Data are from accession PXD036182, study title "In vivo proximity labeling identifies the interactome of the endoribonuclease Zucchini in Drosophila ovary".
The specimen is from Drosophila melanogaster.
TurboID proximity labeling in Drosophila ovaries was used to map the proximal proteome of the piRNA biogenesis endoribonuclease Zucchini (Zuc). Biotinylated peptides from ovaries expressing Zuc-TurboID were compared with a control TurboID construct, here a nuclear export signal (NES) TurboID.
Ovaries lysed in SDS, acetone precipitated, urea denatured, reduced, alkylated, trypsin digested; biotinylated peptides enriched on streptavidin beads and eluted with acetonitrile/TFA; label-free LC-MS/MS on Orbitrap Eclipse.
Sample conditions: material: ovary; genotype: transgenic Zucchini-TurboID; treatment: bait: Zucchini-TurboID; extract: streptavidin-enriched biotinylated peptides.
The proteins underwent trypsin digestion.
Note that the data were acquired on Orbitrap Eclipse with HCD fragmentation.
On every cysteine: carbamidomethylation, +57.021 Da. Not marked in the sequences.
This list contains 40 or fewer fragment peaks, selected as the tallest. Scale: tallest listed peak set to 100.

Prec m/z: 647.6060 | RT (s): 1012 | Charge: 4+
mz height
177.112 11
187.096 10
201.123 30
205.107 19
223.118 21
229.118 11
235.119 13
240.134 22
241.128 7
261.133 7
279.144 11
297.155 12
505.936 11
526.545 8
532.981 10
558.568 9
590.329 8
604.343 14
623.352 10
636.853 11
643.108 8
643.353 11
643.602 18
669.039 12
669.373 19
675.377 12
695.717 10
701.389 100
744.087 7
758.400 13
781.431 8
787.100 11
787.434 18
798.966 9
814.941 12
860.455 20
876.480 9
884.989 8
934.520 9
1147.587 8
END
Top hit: KDTPKYGLIYHAQLVGQASQKNK, probable, 90%
Modifications: none
Molecular formula: C116H187N33O34
Theoretical neutral mass: 2586.3918 Da
Mass error: +1.2 ppm
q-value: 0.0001
Neutral mass: 2586.395 Da
Residues the ladder does not order: K1-Q13, G16-Q17, S19-K23
Annotation: y8 860.455; precursor-NH3++++ 13C 643.602; y5 604.343; b13++ 758.400; b14++ 814.941; y6 675.377; precursor-NH3++++ 643.353; b13+++ 505.936; precursor-H2O++++ 643.108